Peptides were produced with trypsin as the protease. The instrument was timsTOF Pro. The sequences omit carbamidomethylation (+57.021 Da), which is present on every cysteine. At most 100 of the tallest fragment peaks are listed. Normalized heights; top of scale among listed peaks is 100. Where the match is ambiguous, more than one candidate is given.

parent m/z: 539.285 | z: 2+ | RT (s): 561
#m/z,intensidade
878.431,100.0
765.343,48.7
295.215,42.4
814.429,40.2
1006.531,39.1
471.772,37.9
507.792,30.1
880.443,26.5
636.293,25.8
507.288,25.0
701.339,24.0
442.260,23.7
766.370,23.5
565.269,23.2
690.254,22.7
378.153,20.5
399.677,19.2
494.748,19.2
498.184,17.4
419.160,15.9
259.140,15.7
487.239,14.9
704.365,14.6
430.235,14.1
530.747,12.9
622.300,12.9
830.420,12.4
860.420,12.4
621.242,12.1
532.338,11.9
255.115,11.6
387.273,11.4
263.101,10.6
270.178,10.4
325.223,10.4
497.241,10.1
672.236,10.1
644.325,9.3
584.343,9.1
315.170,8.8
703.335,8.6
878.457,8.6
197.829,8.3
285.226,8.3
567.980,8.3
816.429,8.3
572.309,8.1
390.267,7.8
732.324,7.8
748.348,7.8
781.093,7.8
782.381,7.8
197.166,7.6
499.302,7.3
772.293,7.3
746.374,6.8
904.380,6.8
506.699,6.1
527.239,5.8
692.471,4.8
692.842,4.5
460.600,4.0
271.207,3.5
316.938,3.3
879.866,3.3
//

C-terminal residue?
Lysine, i.e. K.

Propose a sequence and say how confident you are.
* AKLEAAM(ox)AEK | high

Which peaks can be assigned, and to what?
285.226 → a3
295.215 → b3-H2O
419.160 → internal-EAAM(ox)
442.260 → b4
507.288 → precursor-CH4SO 2+
507.792 → precursor-CH4SO 2+ M+1
565.269 → y5
572.309 → y6-CH4SO
584.343 → b6
636.293 → y6
765.343 → y7
814.429 → y8-CH4SO
860.420 → y8-H2O
878.431 → y8
1006.531 → y9

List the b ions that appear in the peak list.
b4 and b6.

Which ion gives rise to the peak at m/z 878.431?
The annotation at m/z 878.431 is y8, which stands for the last 8 residues (LEAAMAEK), charge 1+.

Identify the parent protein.
Nucleoid-associated protein BruAb1_0033 (BruAb1_0033, Q57FY1), residues 80 to 89.